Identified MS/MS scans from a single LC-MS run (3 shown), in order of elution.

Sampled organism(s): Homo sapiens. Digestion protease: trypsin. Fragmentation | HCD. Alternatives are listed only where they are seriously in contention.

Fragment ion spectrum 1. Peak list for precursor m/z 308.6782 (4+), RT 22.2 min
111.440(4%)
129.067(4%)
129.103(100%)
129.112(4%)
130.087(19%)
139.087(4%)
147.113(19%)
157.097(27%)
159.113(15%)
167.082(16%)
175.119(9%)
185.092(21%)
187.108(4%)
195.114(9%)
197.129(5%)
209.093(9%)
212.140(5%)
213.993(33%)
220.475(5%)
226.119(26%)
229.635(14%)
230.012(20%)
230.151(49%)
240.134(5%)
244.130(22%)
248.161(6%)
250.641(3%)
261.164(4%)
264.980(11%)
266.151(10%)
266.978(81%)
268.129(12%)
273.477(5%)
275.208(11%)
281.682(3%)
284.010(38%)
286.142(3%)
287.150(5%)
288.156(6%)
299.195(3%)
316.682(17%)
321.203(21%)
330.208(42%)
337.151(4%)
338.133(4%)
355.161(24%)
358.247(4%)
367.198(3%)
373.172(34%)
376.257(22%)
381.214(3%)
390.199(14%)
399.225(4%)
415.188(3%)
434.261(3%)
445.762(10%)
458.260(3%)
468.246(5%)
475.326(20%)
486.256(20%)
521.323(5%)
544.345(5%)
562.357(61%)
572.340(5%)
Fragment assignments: {"y1": 147.113, "y2": 275.208, "y3": 376.257, "y4": 475.326, "y4^3": 159.113, "y5": 562.357, "y5^2": 281.682, "y6^2": 330.208, "y6^3": 220.475, "b2": 244.130, "b3": 373.172, "b4": 486.256, "b5^2": 287.150, "y1-H2O": 129.103, "y1-NH3": 130.087, "y3-H2O": 358.247, "y5-H2O": 544.345, "y6-H2O^2": 321.203, "b2-H2O": 226.119, "b3-H2O": 355.161, "b4-H2O": 468.246, "a4": 458.260, "SVT internal": 288.156}
Potential peptides:
* DKEISPSVTKK - 0.99

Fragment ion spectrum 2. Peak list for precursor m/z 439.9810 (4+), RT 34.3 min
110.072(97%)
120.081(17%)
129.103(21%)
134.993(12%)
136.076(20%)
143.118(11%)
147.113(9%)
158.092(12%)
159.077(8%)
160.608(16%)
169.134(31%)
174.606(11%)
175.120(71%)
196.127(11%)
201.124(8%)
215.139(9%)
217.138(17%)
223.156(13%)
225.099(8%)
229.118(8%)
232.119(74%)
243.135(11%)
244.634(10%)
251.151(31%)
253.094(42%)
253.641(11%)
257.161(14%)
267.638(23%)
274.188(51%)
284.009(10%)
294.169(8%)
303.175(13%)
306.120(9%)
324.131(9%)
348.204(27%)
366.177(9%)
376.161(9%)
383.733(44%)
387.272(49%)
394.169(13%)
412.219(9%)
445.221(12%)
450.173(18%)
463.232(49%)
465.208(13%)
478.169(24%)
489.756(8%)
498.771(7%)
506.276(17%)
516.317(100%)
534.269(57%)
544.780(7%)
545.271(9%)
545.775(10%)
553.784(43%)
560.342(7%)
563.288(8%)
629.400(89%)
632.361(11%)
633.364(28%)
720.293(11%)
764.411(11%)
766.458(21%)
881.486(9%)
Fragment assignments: {"y1": 175.120, "y2": 274.188, "y3": 387.272, "y4": 516.317, "y5": 629.400, "y6": 766.458, "y6^2": 383.733, "y7": 881.486, "b3": 348.204, "b3^2": 174.606, "b4": 463.232, "b4^2": 232.119, "b5": 534.269, "b5^2": 267.638, "y1-NH3": 158.092, "y2-NH3": 257.161, "y8-NH3^2": 489.756, "y9-H2O^2": 553.784, "b4-H2O": 445.221, "a5": 506.276, "VE-CO internal": 201.124, "LE-CO internal": 215.139, "LH-CO internal": 223.156, "HD-CO internal": 225.099, "VE internal": 229.118, "LE internal": 243.135, "LH internal": 251.151, "HD internal": 253.094, "HDA internal": 324.131, "LHD internal": 366.177, "immonium H": 110.072}
Potential peptides:
* PLHDAVENDHLEIVR - 0.99

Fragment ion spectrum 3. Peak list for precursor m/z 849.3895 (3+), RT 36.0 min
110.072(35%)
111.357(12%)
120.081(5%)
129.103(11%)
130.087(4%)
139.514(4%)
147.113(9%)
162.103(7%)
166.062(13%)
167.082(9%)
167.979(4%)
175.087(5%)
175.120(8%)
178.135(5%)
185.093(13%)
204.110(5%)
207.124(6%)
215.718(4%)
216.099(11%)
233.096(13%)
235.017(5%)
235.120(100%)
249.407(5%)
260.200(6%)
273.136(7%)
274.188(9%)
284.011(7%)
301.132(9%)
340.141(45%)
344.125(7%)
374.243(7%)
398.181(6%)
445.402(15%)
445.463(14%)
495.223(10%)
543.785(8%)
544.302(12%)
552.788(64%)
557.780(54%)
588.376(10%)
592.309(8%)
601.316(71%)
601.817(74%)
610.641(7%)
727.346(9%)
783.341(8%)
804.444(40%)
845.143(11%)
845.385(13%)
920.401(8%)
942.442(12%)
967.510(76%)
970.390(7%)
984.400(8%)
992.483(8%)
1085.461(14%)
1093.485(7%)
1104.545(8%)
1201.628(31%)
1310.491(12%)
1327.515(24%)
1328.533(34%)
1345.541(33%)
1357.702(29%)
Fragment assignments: {"y1": 147.113, "y2": 260.200, "y3": 374.243, "y5": 588.376, "y7": 804.444, "y8": 967.510, "y9^2": 552.788, "y10": 1201.628, "y10^2": 601.316, "y17^2": 992.483, "b12": 1345.541, "y1-H2O": 129.103, "y1-NH3": 130.087, "y9-H2O^2": 543.785, "y10-H2O^2": 592.309, "b3-H2O": 344.125, "b9-H2O": 970.390, "b12-H2O": 1327.515, "b12-NH3": 1328.533, "a2": 233.096, "HLED internal": 495.223, "PHYSEL internal": 727.346, "immonium H": 110.072, "y10^2+i": 601.817}
Potential peptides:
* EMTNSSSNHLEDPHYSELTNLK - 0.90